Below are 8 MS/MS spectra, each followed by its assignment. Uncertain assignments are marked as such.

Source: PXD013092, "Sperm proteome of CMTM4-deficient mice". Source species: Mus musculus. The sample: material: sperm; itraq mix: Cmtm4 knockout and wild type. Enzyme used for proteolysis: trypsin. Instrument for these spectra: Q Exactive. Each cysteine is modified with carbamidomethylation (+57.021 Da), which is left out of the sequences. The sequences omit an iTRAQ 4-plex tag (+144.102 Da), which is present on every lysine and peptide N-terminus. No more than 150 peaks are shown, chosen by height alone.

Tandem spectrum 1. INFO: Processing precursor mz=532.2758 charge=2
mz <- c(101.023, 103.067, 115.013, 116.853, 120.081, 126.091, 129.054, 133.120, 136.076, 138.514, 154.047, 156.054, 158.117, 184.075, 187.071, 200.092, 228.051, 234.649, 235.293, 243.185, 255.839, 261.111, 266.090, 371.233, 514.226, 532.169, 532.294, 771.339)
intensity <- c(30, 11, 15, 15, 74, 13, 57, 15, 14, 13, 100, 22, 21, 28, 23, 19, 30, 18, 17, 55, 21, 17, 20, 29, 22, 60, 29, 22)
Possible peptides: unassigned

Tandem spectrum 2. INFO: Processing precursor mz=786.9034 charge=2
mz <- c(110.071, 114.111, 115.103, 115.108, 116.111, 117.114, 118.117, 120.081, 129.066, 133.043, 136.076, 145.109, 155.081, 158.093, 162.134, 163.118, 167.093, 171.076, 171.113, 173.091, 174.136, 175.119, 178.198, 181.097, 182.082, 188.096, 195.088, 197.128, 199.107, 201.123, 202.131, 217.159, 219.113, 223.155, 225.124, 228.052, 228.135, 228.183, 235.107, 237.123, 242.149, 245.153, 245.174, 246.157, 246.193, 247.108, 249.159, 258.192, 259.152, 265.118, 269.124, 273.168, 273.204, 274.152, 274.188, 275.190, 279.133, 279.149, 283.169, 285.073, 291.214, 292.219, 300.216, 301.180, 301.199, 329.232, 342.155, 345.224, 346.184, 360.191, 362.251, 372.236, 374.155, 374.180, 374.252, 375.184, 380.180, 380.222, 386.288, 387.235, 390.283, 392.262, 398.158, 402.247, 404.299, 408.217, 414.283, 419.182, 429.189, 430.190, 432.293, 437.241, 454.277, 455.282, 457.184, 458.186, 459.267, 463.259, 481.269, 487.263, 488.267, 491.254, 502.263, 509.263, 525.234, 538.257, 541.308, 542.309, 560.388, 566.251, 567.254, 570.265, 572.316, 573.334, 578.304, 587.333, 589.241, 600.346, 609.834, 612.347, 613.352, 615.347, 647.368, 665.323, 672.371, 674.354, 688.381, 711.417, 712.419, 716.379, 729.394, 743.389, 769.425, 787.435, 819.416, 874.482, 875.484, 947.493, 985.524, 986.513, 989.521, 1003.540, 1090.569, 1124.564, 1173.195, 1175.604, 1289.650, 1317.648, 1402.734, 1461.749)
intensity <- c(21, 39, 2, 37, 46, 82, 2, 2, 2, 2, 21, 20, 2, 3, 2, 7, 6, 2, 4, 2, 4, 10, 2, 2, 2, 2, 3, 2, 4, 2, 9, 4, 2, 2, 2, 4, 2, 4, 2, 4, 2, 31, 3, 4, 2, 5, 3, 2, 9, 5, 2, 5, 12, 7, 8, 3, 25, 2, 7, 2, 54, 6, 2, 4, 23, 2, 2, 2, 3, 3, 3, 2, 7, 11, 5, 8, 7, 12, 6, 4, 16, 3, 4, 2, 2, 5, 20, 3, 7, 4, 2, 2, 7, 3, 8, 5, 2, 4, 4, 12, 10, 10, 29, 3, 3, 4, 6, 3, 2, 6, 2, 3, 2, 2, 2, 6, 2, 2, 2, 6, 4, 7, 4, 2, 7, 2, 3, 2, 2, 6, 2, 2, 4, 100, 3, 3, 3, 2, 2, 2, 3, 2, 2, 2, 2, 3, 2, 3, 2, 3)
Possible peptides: none found

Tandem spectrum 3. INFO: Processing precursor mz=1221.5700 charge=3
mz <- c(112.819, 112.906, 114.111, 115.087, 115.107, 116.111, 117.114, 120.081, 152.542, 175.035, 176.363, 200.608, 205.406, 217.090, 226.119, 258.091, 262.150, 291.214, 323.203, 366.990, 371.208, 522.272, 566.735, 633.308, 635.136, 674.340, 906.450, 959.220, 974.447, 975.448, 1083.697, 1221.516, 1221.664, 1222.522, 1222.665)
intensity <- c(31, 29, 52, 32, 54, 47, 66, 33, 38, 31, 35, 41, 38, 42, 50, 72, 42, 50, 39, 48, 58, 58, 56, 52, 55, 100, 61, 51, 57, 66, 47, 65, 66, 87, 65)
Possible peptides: none found

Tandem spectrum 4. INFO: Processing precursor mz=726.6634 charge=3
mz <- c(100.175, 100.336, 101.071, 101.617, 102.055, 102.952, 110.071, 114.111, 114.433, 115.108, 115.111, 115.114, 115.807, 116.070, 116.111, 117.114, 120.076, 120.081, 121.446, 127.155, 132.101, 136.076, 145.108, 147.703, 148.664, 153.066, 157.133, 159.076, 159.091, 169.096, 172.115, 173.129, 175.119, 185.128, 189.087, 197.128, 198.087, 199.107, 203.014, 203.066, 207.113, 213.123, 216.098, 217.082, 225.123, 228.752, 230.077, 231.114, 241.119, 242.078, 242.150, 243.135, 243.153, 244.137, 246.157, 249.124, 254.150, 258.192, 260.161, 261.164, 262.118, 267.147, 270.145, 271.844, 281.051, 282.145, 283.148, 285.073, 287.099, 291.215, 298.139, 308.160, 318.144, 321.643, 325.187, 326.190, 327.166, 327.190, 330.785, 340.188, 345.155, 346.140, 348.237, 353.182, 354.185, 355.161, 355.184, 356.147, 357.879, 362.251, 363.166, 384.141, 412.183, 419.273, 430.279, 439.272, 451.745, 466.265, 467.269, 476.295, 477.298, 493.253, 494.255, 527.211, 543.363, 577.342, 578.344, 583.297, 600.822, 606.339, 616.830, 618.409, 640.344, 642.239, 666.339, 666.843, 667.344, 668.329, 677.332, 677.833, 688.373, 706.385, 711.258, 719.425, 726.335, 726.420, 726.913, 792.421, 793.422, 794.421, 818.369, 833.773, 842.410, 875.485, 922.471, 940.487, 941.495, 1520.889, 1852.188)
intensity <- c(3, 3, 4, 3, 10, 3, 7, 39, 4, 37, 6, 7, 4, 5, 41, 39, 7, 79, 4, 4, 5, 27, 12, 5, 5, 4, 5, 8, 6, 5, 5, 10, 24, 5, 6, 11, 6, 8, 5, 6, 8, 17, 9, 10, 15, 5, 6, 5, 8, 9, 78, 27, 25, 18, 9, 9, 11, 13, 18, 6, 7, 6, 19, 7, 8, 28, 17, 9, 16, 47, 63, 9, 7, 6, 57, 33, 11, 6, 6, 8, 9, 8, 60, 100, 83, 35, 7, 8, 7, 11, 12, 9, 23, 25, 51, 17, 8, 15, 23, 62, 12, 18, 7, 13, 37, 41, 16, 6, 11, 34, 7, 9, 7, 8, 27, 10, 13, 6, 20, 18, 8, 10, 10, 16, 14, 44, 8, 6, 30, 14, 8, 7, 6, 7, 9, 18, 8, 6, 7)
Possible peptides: none found

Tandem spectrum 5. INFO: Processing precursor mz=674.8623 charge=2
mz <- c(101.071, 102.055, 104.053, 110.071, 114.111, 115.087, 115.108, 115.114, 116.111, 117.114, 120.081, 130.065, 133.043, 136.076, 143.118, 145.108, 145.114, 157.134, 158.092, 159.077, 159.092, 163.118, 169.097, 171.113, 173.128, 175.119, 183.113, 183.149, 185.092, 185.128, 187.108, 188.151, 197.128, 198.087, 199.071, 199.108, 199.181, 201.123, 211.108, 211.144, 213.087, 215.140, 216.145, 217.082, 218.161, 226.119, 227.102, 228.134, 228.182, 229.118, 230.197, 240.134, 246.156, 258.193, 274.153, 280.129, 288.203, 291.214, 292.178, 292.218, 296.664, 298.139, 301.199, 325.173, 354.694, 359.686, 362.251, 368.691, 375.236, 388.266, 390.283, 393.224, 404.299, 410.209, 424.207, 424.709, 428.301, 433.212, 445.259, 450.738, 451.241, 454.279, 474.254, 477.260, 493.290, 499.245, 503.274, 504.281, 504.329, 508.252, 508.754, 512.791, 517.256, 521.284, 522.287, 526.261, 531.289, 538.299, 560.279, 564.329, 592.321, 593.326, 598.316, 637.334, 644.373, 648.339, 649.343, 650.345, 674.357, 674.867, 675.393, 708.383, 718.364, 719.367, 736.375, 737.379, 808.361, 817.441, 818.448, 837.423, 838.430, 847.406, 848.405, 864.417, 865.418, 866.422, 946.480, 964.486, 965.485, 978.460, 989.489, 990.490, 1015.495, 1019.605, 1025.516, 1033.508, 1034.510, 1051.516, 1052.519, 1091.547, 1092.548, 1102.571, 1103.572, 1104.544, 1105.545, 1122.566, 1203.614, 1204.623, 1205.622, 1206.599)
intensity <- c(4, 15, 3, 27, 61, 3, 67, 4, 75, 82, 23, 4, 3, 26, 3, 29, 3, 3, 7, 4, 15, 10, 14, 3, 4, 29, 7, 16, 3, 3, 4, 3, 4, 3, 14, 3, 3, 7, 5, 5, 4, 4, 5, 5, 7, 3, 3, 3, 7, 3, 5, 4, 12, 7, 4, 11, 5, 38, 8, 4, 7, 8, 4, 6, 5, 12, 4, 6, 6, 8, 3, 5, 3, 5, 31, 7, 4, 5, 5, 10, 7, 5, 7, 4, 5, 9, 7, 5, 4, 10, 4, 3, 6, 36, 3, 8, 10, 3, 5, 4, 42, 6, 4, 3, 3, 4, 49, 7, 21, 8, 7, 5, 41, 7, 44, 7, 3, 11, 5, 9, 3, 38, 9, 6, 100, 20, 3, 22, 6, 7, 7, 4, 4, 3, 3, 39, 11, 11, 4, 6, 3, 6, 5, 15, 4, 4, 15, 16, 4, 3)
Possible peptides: no reliable match

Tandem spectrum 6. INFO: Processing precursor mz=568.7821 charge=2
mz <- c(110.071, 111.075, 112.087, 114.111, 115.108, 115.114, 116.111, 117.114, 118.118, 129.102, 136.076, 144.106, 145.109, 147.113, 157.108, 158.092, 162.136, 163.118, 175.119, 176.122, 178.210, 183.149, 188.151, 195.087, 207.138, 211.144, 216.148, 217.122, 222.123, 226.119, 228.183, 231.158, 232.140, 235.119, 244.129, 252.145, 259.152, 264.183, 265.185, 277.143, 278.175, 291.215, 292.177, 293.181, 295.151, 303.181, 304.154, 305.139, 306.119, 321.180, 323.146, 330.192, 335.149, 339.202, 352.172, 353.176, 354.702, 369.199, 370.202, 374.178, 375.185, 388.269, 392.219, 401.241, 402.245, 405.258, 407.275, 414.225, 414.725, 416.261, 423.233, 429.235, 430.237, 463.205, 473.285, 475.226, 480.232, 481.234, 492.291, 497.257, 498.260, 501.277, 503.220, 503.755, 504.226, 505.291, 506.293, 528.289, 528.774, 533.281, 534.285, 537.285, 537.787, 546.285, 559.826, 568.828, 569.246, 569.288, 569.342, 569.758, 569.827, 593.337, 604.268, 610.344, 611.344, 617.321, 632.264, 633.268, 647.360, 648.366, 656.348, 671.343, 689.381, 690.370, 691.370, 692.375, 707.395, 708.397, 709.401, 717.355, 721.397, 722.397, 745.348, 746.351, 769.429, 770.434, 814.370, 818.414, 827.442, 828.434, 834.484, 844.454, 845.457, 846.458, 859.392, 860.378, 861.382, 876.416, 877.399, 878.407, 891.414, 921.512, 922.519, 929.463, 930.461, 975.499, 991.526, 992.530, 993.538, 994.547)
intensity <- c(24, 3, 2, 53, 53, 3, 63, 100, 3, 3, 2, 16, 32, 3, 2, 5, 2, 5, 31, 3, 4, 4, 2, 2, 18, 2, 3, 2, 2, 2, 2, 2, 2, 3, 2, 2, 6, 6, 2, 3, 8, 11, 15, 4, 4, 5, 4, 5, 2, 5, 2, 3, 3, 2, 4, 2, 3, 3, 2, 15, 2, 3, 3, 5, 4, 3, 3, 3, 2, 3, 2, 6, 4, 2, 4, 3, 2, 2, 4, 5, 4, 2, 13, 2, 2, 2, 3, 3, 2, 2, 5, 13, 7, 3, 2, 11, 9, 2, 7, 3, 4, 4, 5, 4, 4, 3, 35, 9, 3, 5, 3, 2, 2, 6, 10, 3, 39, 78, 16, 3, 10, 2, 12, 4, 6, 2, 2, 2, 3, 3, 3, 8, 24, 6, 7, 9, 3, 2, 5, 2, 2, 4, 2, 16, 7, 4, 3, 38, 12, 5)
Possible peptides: no peptide assigned

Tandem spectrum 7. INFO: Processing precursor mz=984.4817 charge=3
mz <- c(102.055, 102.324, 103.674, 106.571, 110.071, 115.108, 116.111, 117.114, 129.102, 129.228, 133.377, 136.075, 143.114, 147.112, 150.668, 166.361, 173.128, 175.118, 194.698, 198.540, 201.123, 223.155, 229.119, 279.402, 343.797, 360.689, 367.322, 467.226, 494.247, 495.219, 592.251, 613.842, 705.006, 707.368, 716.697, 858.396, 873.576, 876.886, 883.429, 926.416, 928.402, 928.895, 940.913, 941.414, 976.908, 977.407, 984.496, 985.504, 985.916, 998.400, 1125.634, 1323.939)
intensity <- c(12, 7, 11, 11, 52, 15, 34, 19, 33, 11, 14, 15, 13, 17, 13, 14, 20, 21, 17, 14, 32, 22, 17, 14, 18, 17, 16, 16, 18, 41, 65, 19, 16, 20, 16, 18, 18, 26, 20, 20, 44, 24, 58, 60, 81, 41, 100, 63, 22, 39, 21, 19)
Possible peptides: no peptide assigned

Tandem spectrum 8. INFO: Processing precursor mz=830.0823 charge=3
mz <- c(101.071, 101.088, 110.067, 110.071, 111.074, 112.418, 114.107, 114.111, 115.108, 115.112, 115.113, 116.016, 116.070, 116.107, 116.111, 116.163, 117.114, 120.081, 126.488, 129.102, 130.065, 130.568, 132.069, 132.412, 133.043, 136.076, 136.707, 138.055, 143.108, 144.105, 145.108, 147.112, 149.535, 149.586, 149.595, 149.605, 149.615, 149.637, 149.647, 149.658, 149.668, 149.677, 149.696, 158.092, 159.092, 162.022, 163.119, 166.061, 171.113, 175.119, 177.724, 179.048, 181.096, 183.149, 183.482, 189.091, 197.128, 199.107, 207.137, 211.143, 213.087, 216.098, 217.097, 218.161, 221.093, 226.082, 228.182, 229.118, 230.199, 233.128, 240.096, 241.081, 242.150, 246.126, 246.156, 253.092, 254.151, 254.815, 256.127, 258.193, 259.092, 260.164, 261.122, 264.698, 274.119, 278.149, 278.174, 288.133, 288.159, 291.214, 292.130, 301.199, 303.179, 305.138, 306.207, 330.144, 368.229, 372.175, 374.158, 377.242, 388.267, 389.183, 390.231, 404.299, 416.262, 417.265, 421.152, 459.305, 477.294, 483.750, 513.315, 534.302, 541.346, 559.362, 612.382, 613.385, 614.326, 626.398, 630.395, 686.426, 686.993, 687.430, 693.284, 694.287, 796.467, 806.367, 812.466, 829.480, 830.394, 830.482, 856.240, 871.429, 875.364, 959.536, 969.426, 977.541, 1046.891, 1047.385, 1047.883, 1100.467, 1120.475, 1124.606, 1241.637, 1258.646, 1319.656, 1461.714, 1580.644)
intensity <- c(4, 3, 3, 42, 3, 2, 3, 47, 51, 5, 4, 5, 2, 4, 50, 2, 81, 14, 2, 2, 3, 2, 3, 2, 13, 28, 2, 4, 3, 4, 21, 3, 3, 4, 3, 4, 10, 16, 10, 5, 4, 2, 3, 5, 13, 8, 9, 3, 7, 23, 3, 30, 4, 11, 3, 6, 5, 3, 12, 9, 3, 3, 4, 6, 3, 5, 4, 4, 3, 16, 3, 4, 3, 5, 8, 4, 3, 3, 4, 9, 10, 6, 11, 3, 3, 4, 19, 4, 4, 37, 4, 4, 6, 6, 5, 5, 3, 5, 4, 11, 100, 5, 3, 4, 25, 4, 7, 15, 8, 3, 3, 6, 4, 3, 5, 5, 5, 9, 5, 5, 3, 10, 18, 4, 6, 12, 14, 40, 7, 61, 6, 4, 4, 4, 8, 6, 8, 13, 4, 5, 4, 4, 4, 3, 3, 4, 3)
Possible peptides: no reliable match